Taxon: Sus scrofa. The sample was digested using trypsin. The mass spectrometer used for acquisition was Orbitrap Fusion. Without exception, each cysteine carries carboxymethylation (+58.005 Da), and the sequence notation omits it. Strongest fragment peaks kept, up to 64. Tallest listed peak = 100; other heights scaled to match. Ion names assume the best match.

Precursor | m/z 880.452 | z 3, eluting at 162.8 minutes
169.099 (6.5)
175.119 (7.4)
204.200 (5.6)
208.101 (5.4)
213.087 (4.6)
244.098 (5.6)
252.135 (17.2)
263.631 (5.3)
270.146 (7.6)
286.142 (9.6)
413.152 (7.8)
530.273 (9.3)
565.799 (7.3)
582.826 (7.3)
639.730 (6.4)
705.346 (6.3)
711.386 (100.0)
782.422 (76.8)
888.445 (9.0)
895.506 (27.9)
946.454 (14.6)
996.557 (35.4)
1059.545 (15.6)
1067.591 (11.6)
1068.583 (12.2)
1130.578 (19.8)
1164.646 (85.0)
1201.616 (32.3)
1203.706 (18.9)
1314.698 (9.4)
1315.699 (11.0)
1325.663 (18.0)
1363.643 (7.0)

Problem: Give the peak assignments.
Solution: y1 175.119 | y5 711.386 | y6 782.422 | y7 895.506 | y8 996.557 | y9 1067.591 | y10 1164.646 | y10++ 582.826 | y11 1325.663 | b9 946.454 | b10 1059.545 | b11 1130.578 | b12 1201.616 | b13 1314.698 | int PA 169.099 | int PAT-H2O 252.135 | int PAT 270.146 | b13 isotope 1315.699

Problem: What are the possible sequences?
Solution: FGEGLLEAELAALCPATLAPYYLR (99%)

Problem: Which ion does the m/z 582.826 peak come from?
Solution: The ion y10++ gives the peak at m/z 582.826; it corresponds to the last 10 residues (PATLAPYYLR), charge 2+.

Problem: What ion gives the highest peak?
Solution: The identity of the m/z 711.386 peak is y5: the last 5 residues (PYYLR), charge 1+.

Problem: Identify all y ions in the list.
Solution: y1, y5, y6, y7, y8, y9, y10 and y11.